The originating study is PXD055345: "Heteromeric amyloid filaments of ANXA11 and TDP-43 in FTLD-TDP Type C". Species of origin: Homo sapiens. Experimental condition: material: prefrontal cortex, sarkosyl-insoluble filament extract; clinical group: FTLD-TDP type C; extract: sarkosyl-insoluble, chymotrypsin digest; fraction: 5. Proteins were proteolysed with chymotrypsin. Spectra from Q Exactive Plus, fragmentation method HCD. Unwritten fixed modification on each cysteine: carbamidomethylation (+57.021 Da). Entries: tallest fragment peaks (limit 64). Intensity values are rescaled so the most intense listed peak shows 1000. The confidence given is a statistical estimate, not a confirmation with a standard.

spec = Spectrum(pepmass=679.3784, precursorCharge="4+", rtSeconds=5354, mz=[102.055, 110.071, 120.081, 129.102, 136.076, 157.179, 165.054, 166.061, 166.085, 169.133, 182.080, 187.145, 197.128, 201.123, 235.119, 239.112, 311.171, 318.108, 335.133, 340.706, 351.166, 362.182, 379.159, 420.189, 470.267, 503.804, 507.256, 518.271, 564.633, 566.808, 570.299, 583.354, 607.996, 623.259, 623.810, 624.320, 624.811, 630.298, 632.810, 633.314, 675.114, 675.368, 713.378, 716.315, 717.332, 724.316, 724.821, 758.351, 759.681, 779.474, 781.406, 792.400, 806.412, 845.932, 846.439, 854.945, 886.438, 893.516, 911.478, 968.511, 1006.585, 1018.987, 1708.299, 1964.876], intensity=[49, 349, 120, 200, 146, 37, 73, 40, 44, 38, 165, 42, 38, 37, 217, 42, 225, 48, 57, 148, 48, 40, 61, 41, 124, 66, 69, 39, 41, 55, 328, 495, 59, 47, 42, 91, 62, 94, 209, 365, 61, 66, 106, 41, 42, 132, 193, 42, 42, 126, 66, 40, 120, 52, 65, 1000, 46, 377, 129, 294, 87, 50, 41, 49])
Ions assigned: 166.085: y1 +F, 624.320: y5, 713.378: y12 2+, 806.412: y14 2+ +GE, 854.945: y15 2+ +P, 570.299: y15 3+, 911.478: y16 2+ +L, 607.996: y16 3+, 968.511: y17 2+ +N, 470.267: b4, 583.354: b5 +I, 340.706: b6 2+ +P, 779.474: b7 +V, 893.516: b8 +N, 1006.585: b9 +L, 503.804: b9 2+, 845.932: y15-H2O 2+, 846.439: y15-NH3 2+, 120.081: b2-NH3 2+, 675.114: p-NH3 4+, 169.133: internal PV-CO, 197.128: internal PV, 201.123: internal IS, 311.171: internal PVN, 102.055: immonium E, 110.071: immonium H, 675.368: p-NH3 4+ M+1
Candidate peptides:
  RVDVIPVNLPGEHGQRLPISRNTF: 90%
PTMs: none
Precursor mass error: +2.5 ppm
Matched intensity: 61%
Organism: Homo sapiens
Neutral mass: 2713.484 Da